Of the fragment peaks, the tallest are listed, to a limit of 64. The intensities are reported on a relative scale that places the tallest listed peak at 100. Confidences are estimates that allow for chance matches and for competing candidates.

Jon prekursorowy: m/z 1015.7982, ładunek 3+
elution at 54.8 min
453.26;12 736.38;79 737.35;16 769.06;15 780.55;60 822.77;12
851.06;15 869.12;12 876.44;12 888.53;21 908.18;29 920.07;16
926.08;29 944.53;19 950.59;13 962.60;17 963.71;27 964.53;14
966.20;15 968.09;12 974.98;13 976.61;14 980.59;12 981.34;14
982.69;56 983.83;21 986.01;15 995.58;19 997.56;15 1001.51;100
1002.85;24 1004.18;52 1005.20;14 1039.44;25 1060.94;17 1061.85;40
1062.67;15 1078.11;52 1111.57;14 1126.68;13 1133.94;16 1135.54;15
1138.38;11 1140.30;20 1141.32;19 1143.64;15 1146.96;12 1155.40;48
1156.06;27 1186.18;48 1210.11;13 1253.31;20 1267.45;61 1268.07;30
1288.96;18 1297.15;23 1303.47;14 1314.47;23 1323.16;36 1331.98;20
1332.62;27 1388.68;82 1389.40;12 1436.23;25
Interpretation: (+43.01)-LLLEYTDTSYEDKKYTMGDAPDYDR
Chance of being right: 60%
Lower-ranked matches: something else, 40%
Observed mass: 3044.373 Da
Peak annotations:
1388.68 y23^2
736.38 y6
1267.45 y21^2
780.55 y13^2
1078.11 y18^2
1004.18 b16^2
1155.40 b19^2
1186.18 y20^2
1436.23 b24^2 or y24-H2O^2
1039.44 y9
1297.15 b22^2
888.53 y22^3
1331.98 y22^2
1140.30 y10
944.53 b15-H2O^2
737.35 y6 isotope
1135.54 y19^2
1303.47 y11
453.26 y3

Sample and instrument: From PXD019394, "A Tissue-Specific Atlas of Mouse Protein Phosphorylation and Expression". The sample comes from Mus musculus. Sample details: run type: fraction series; material: testis; extract: phosphopeptides, SCX-IMAC enrichment; fraction: 8. Enzymatic digestion was performed using trypsin. Peptides were fragmented with CID and the spectra were recorded on LTQ Orbitrap. Expect fragment mass errors of up to 0.5 m/z.